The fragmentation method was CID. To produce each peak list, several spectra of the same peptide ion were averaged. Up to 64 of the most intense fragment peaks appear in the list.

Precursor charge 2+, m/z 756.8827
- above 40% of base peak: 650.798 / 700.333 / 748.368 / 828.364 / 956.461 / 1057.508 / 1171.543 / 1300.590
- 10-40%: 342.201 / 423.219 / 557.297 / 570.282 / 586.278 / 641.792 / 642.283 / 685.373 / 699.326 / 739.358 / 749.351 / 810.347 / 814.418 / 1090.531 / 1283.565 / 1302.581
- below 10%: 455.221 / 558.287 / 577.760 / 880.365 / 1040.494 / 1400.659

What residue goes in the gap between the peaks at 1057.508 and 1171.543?
The interval measures 114.035 and matches asparagine (N), residue mass 114.043.

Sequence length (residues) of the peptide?
The peptide is 12 residues long.

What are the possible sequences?
LVENTKEEFFEK (confident)

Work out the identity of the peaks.
700.333 → y11^2+
650.798 → y10^2+
1057.508 → y8
748.368 → precursor-17^2+
956.461 → y7
1300.590 → y10
828.364 → y6
1171.543 → y9
570.282 → y4
814.418 → b7
423.219 → y3
699.326 → y5
642.283 → y10-17^2+
641.792 → y10-18^2+
586.278 → y9^2+
1090.531 → b9
685.373 → b6
342.201 → b3
810.347 → y6-18
1283.565 → y10-17
577.760 → y9-17^2+
1040.494 → y8-17

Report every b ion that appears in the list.
b3, b6, b7 and b9.

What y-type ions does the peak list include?
y3, y4, y5, y6, y7, y8, y9, y10 and y11.

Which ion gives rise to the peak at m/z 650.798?
The ion y10^2+ gives the peak at m/z 650.798; it corresponds to the last 10 residues (ENTKEEFFEK), charge 2+.